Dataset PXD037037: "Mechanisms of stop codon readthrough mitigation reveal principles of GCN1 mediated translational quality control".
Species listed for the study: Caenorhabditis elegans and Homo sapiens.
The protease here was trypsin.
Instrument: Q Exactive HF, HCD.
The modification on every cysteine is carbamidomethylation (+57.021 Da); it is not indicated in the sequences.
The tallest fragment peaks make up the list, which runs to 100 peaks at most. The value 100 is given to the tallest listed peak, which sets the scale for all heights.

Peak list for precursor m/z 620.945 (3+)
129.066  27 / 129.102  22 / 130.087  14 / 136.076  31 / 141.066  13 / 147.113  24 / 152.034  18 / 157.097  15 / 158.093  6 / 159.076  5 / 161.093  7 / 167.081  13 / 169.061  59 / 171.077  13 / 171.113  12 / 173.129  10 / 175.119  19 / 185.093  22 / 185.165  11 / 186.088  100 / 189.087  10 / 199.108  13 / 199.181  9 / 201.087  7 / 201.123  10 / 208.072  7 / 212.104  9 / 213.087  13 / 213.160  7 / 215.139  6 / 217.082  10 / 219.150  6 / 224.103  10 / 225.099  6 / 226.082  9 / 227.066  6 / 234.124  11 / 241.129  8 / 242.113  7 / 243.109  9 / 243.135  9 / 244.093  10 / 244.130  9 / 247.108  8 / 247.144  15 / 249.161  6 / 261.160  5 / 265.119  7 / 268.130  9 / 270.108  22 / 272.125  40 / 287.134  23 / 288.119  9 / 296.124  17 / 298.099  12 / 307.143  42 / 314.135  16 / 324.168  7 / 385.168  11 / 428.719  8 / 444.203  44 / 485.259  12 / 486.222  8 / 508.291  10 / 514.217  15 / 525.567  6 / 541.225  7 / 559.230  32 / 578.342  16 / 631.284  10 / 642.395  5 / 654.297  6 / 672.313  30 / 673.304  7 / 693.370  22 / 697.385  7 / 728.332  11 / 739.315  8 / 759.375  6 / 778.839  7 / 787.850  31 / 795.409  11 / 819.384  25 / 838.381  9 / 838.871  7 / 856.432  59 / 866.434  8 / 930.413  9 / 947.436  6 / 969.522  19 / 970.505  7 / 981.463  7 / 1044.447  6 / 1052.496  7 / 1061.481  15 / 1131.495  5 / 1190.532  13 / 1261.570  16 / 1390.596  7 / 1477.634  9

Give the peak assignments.
147.113 y1 +K | 307.143 y2 +C | 444.203 y3 +H | 559.230 y4 +D | 672.313 y5 +L | 819.384 y6 +F | 947.436 y7 +Q | 1061.481 y8 +N | 1190.532 y9 +E | 1261.570 y10 +A | 631.284 y10 2+ | 1390.596 y11 +E | 1477.634 y12 +S | 739.315 y12 2+ | 787.850 y13 2+ +P | 525.567 y13 3+ | 838.381 y14 2+ +T | 186.088 b2 +GQ | 287.134 b3 +T | 129.102 y1-H2O | 130.087 y1-NH3 | 541.225 y4-H2O | 654.297 y5-H2O | 930.413 y7-NH3 | 1044.447 y8-NH3 | 778.839 y13-H2O 2+ | 169.061 b2-NH3 | 270.108 b3-NH3 | 158.093 a2 | 157.097 int. PS-CO | 167.081 int. PS-H2O | 171.113 int. TP-CO | 185.093 int. PS | 189.087 int. SE-CO | 199.108 int. TP | 201.087 int. EA | 217.082 int. SE | 226.082 int. EN-H2O | 243.109 int. NQ | 244.093 int. EN | 261.160 int. FL | 288.119 int. SEA | 296.124 int. PSE-H2O | 298.099 int. HC | 314.135 int. PSE | 514.217 int. PSEAE

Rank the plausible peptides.
GQTPSEAENQFLDHCK
Confidence: secure, 99%
Alternatives: nothing close
Probably co-isolated: GDVIYDQFRK/2 at m/z 620.82, with 272.125 b3 | 578.342 y4 | 693.370 y5 | 856.432 y6 | 969.522 y7